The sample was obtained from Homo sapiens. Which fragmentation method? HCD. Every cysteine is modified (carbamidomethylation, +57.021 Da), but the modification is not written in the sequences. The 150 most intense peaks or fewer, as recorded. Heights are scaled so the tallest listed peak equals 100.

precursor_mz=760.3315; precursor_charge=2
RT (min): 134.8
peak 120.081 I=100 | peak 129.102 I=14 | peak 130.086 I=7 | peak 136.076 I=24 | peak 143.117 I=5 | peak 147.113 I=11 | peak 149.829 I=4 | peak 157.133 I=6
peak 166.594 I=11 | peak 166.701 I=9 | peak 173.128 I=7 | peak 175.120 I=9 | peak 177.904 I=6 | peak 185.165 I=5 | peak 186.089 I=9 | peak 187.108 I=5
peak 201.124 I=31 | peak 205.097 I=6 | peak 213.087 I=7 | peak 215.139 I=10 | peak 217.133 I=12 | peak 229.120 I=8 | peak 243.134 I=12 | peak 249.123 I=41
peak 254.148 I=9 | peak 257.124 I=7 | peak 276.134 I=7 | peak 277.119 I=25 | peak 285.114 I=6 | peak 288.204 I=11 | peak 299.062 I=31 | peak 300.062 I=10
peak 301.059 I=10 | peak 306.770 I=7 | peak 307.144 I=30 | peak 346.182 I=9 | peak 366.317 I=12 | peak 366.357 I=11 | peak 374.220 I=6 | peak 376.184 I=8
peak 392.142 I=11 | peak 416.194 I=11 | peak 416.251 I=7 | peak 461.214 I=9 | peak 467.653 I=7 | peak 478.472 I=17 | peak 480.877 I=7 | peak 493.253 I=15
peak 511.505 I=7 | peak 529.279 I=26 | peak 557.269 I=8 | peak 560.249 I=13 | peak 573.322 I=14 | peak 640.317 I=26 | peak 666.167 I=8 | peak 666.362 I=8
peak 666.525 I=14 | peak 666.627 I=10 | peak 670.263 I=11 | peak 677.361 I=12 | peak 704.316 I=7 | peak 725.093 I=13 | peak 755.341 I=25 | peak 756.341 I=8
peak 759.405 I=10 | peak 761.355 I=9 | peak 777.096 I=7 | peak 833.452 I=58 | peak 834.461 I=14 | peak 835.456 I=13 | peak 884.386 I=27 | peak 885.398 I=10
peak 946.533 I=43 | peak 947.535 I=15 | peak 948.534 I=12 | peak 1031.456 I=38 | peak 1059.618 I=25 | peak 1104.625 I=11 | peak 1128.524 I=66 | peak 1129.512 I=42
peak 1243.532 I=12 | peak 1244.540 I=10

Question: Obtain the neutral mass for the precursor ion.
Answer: That works out to 1518.648 Da: (m/z − 1.00728) × 2.

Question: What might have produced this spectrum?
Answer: FEDPFEDFFGNR
Probability correct: 0.99

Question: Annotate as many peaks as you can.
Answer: 175.120 y1, 346.182 y3, 493.253 y4, 640.317 y5, 755.341 y6, 884.386 y7, 1031.456 y8, 1128.524 y9, 1243.532 y10, 277.119 b2, 392.142 b3, 249.123 a2, 120.081 Imm-F, 756.341 y6 M+1, 1244.540 y10 M+1

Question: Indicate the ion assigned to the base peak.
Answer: mz=120.081; ion=Imm-F; description=the immonium ion of phenylalanine

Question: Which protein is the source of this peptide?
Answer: DnaJ homolog subfamily B member 6 (DNAJB6, O75190), residues 115 to 126.

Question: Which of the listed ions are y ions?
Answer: y1, y3, y4, y5, y6, y7, y8, y9 and y10.